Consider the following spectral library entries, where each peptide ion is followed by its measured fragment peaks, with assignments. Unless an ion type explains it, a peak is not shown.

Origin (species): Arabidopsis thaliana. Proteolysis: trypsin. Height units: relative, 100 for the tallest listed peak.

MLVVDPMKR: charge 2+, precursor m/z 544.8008
171.150: 5.2 = int. VV-CO
175.119: 6.4 = y_1
185.165: 2.5 = int. LV-CO
199.145: 2.9 = int. VV
213.159: 3.6 = int. LV
217.137: 60.6 = a_2
245.132: 37.9 = b_2
266.158: 3.3 = y_4^2
323.670: 4.5 = y_5^2
344.202: 13.3 = b_3
373.203: 3.6 = y_6^2
422.739: 16.4 = y_7^2
479.281: 3.6 = y_8^2
514.283: 6.5 = y_4-NH3
531.308: 100.0 = y_4
646.332: 21.4 = y_5
745.402: 35.8 = y_6
844.472: 45.4 = y_7
957.548: 8.2 = y_8
ID confidence: very high